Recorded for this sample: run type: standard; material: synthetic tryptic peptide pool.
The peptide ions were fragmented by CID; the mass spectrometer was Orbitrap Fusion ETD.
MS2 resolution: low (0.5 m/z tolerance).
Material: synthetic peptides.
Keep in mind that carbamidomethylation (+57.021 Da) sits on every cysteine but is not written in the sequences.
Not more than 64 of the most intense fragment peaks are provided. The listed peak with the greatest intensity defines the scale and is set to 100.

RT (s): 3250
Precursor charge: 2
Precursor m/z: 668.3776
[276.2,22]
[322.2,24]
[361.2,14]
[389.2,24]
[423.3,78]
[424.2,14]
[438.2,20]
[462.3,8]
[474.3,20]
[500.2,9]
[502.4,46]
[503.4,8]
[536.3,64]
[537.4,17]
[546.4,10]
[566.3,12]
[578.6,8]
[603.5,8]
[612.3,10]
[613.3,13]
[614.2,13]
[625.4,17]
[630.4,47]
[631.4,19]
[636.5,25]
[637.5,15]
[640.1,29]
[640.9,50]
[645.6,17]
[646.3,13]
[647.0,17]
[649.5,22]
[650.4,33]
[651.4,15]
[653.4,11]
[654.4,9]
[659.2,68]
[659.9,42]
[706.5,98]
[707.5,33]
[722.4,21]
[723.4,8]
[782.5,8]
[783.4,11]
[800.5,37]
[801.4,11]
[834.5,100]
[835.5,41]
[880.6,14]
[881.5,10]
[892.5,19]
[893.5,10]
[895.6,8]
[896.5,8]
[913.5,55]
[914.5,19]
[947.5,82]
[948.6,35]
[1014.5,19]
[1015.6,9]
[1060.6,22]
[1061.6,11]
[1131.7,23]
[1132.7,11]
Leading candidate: GM[+15.9949]ALLQGLLTFR - 99%
Calculated mass: 1334.7380 Da
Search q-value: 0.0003
Measured neutral mass: 1334.741 Da
Termini: one end was not made by the enzyme
Order taken from the database: F11-R12
Labelled peaks: {"322.2": "y2", "423.3": "y3", "536.3": "y4", "649.5": "y5", "706.5": "y6", "834.5": "y7", "947.5": "y8", "1060.6": "y9", "1131.7": "y10", "566.3": "y10²⁺", "640.1": "y11²⁺", "276.2": "b3", "389.2": "b4", "502.4": "b5", "630.4": "b6", "800.5": "b8", "913.5": "b9", "1014.5": "b10", "612.3": "b6-H2O", "613.3": "b6-NH3", "782.5": "b8-H2O", "783.4": "b8-NH3", "895.6": "b9-H2O", "896.5": "b9-NH3", "361.2": "a4", "474.3": "a5 or y8²⁺", "659.2": "p-H2O²⁺", "424.2": "y3 iso1", "503.4": "b5 iso1", "537.4": "y4 iso1", "707.5": "y6 iso1", "801.4": "b8 iso1", "835.5": "y7 iso1", "914.5": "b9 iso1", "948.6": "y8 iso1", "1015.6": "b10 iso1", "1061.6": "y9 iso1", "1132.7": "y10 iso1"}